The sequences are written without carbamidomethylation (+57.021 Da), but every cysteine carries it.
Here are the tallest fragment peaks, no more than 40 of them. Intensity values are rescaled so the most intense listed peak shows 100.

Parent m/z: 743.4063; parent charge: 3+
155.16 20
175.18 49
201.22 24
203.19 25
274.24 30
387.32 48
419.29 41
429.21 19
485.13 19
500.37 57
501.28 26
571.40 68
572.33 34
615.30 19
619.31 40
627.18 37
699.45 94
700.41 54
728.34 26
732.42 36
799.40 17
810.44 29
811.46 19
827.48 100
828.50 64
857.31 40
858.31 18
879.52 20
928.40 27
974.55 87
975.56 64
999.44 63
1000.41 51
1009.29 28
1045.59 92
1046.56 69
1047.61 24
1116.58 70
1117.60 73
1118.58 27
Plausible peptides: {"GDKAENIEAAIAAFQQALLVR": "secure"}
PTMs: none; Formula: C98H162N28O31; Calculated monoisotopic mass: 2227.1961 Da; Error: +0.4 ppm
Fragment assignments: [(175.18, "y1"), (274.24, "y2"), (387.32, "y3"), (500.37, "y4"), (571.40, "y5"), (699.45, "y6"), (827.48, "y7"), (974.55, "y8"), (1045.59, "y9"), (1116.58, "y10"), (615.30, "b6"), (728.34, "b7"), (857.31, "b8"), (429.21, "b8++"), (928.40, "b9"), (999.44, "b10"), (810.44, "y7-NH3"), (572.33, "y5 M+1"), (700.41, "y6 M+1"), (811.46, "y7-NH3 M+1"), (828.50, "y7 M+1"), (858.31, "b8 M+1"), (975.56, "y8 M+1"), (1000.41, "b10 M+1"), (1046.56, "y9 M+1")]

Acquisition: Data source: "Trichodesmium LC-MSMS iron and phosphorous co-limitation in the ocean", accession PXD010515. Taxonomy: Trichodesmium erythraeum IMS101. Sample conditions: strain: IMS101. The protease used was trypsin. These spectra were measured on Orbitrap Fusion. MS2 resolution: low (0.5 m/z tolerance).